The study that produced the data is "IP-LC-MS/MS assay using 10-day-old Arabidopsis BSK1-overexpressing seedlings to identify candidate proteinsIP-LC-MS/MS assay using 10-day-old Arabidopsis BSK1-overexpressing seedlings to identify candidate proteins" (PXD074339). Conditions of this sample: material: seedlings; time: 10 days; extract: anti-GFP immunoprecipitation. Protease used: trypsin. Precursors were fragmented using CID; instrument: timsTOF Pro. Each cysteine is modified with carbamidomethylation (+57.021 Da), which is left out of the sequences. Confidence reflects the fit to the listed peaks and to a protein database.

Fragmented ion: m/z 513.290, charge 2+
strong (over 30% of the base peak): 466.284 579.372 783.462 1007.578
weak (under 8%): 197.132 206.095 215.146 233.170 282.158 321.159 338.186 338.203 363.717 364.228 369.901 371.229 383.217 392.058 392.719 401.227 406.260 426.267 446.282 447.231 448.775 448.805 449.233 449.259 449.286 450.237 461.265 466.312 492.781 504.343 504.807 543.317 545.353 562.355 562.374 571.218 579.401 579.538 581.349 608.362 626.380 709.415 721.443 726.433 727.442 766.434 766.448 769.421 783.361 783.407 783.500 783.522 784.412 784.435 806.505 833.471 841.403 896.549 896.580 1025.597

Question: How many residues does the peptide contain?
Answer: Its length is 8 residues.

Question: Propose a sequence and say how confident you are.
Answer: EIGFIKYR
Match probability: 99%

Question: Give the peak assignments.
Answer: 783.462 y6 | 579.372 y4 | 466.284 y3 | 726.433 y5 | 1025.597 precursor | 338.186 y2 | 896.549 y7 | 766.434 y6-NH3 | 449.259 y3-NH3 | 215.146 a2 | 447.231 b4 | 363.717 y5++ | 321.159 y2-NH3 | 448.775 y7++ | 833.471 b7-H2O | 709.415 y5-NH3 | 446.282 internal GFIK